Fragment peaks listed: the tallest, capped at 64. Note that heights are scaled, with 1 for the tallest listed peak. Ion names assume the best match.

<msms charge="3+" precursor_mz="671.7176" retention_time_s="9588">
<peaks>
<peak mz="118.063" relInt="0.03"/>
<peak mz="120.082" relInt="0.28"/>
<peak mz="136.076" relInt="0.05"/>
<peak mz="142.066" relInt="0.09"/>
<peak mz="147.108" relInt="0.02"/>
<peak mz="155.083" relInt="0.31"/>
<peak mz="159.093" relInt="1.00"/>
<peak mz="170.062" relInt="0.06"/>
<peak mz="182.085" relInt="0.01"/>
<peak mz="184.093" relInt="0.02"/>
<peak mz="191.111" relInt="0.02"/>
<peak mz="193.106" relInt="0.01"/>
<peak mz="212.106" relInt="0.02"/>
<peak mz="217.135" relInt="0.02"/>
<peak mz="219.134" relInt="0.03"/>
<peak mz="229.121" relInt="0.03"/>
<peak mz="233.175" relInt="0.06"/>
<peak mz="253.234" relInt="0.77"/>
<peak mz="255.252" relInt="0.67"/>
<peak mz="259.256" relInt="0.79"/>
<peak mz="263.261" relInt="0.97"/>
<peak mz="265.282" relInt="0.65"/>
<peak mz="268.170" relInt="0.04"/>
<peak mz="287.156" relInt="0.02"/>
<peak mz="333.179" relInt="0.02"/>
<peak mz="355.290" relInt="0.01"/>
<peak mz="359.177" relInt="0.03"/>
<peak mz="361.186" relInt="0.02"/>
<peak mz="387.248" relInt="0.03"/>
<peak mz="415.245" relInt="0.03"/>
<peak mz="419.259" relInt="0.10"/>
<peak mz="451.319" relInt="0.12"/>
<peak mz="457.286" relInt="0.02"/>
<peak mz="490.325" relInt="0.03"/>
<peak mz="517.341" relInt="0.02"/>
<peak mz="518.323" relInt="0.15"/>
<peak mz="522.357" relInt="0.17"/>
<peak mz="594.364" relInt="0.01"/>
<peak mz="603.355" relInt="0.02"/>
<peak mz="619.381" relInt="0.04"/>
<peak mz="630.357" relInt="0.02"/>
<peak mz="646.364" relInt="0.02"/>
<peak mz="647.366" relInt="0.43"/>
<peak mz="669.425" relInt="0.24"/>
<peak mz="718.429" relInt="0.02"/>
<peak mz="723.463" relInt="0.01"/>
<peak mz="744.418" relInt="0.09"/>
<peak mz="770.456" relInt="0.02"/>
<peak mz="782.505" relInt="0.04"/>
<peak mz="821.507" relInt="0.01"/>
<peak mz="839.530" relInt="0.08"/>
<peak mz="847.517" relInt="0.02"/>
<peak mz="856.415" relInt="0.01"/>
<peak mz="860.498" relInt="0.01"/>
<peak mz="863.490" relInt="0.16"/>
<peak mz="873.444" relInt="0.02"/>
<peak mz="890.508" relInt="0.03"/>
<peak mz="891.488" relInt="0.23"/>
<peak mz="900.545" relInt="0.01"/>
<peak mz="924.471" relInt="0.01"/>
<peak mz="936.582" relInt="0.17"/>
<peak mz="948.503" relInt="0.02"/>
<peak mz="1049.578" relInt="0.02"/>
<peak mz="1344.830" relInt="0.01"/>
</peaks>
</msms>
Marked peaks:
  120.082 imm. F
  159.093 imm. W
  419.259 b1
  451.319 y1
  490.325 a2
  518.323 b2
  522.357 y2
  647.366 b3
  669.425 y3
  744.418 b4
  782.505 y4
  839.530 y5
  863.490 a5
  891.488 b5
  936.582 y6
Best candidate: [TMTpro]-NVEPFWPGLFAK[TMTpro]
Chance of being right: 99%
Not ruled out: -
Precursor error: -3.5 ppm
Intensity explained: 39%
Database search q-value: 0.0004
Peptide ends: one end was not made by the enzyme
Order taken from the database: none

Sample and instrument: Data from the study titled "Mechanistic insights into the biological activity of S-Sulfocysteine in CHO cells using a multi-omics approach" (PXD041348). Taxon: Cricetulus griseus. The sample: run type: fraction series; strain: CHO-K1 GS; material: cells; extract: tryptic peptides, high pH reversed-phase fraction; fraction: fraction 4. The sample was digested using trypsin. Spectra from timsTOF Pro.